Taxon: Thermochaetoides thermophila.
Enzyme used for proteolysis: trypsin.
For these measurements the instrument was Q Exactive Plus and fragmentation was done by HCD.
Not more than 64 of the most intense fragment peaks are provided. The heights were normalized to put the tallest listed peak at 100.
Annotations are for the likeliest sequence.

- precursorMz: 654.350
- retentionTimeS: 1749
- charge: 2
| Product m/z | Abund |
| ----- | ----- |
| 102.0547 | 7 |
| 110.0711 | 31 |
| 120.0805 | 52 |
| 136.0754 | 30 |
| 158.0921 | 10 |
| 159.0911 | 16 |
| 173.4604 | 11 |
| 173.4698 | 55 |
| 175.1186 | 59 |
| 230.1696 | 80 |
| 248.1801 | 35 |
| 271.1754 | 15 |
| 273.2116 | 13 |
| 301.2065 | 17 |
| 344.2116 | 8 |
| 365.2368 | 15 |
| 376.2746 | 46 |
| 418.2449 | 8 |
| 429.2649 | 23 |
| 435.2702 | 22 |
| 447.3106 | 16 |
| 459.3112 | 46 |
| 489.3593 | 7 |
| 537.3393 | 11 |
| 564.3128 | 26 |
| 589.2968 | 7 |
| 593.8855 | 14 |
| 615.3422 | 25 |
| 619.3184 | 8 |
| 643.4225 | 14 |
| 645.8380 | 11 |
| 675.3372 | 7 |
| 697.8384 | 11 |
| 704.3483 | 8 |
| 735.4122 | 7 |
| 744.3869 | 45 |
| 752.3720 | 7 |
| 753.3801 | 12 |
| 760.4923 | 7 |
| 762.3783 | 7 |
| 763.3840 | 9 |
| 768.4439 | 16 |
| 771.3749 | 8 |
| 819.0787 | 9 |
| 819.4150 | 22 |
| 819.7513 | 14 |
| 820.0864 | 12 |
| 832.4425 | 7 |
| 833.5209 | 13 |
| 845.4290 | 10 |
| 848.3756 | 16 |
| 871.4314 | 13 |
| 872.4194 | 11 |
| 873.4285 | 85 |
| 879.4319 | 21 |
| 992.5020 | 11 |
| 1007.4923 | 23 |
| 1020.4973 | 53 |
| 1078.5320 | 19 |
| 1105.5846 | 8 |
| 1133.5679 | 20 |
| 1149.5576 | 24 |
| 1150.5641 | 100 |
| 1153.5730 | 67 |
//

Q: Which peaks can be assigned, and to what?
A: 175.1186 y1, 435.2702 y3, 564.3128 y4, 879.4319 y6, 1007.4923 y7, 301.2065 b1, 429.2649 b2, 615.3422 b3, 744.3869 b4, 873.4285 b5, 1020.4973 b6, 158.0921 y1-NH3, 271.1754 y2-NH3, 418.2449 y3-NH3, 273.2116 a1, 845.4290 a5, 992.5020 a6, 645.8380 prec-NH3++, 102.0547 imm(E), 120.0805 imm(F), 159.0911 imm(W), 230.1696 intact tag

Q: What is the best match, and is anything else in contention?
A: (+229.16)-AQWEEFLR
Posterior probability: 0.99
Could also be: none close

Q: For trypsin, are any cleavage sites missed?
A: Zero missed sites.